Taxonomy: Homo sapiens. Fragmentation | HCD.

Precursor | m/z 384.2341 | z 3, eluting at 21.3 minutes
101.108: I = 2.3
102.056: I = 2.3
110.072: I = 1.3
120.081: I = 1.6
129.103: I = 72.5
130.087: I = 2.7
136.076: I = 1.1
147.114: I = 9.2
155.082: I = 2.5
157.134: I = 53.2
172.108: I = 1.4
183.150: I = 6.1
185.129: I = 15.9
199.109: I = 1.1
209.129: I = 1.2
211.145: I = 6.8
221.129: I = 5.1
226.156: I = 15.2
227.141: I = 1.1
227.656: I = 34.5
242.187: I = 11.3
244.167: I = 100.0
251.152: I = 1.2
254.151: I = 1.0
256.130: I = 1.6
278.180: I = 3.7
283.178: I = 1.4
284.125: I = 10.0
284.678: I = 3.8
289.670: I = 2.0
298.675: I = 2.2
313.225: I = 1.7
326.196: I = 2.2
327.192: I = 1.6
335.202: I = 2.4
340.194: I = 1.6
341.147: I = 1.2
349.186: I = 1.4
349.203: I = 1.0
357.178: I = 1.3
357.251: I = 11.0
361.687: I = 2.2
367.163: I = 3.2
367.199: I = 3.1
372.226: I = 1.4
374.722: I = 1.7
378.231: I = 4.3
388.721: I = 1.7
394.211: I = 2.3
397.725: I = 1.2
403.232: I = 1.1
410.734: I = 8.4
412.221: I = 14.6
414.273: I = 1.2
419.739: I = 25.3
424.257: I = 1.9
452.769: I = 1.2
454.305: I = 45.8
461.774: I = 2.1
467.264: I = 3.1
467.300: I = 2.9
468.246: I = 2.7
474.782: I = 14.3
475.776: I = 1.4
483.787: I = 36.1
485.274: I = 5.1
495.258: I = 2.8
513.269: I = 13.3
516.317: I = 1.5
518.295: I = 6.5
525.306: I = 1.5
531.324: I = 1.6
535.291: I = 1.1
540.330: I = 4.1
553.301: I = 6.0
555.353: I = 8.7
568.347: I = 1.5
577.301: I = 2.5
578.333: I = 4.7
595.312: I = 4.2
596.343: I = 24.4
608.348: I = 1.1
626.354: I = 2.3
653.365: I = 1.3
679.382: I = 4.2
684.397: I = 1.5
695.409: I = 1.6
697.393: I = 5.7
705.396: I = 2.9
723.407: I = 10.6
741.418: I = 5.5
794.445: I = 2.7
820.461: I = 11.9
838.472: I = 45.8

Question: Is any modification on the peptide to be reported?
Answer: No, none.

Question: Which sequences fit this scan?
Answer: ALKPGETPLPK (99%)

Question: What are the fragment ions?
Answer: 147.11 is y1, 244.17 is y2, 357.25 is y3, 454.31 is y4, 227.66 is y4++, 555.35 is y5, 278.18 is y5++, 684.40 is y6, 741.42 is y7, 838.47 is y8, 419.74 is y8++, 483.79 is y9++, 540.33 is y10++, 185.13 is b2, 313.23 is b3, 467.30 is b5, 596.34 is b6, 298.68 is b6++, 697.39 is b7, 349.20 is b7++, 794.45 is b8, 397.73 is b8++, 129.10 is y1-H2O, 130.09 is y1-NH3, 226.16 is y2-H2O, 227.14 is y2-NH3, 723.41 is y7-H2O, 820.46 is y8-H2O, 410.73 is y8-H2O++, 474.78 is y9-H2O++, 531.32 is y10-H2O++, 578.33 is b6-H2O, 289.67 is b6-H2O++, 679.38 is b7-H2O, 340.19 is b7-H2O++, 388.72 is b8-H2O++, 157.13 is a2, 568.35 is a6, 378.23 is prec-H2O+++, 155.08 is int. PG, 183.15 is int. PL-CO, 199.11 is int. TP, 211.15 is int. PL, 242.19 is int. LK, 283.18 is int. KPG, 284.13 is int. PGE, 412.22 is int. KPGE, 595.31 is int. PGETPL, 101.11 is K immonium, 102.06 is E immonium

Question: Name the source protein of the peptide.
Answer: Aldo-keto reductase family 1 member C4 (AKR1C4, P17516), residues 121 to 131.

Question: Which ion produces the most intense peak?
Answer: The identity of the m/z 244.167 peak is y2: the last 2 residues (PK), charge 1+.

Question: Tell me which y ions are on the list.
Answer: y1, y2, y3, y4, y5, y6, y7, y8, y9 and y10.

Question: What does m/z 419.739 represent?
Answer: The annotation at m/z 419.739 is y8++, which stands for the last 8 residues (PGETPLPK), charge 2+.